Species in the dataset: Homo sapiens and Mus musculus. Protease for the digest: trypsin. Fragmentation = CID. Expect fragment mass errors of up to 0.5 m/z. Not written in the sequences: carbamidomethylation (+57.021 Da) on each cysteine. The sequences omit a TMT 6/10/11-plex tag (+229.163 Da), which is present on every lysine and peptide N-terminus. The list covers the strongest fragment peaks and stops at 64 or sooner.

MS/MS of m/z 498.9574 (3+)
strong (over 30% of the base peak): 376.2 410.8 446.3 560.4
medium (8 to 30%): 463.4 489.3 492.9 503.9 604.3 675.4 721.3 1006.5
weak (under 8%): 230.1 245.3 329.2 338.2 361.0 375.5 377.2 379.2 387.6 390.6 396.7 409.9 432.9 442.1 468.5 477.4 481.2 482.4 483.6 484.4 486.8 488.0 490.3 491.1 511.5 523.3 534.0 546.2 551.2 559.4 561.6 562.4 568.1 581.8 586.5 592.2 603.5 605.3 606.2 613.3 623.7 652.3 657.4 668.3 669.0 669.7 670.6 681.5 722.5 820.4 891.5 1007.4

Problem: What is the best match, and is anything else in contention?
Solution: YAQEVADLK (confident, 99%)

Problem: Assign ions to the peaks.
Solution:
m/z 560.4: b8^2+
m/z 446.3: b6^2+
m/z 376.2: y1
m/z 410.8: b5^2+
m/z 604.3: y3
m/z 492.9: p-H2O^3+
m/z 489.3: y2
m/z 675.4: y4
m/z 721.3: b4
m/z 503.9: b7^2+
m/z 1006.5: b7
m/z 377.2: y1 isotope
m/z 490.3: y2 isotope
m/z 1007.4: b7 isotope
m/z 605.3: y3 isotope
m/z 820.4: b5
m/z 657.4: y4-H2O
m/z 338.2: y4^2+
m/z 592.2: b3
m/z 722.5: b4 isotope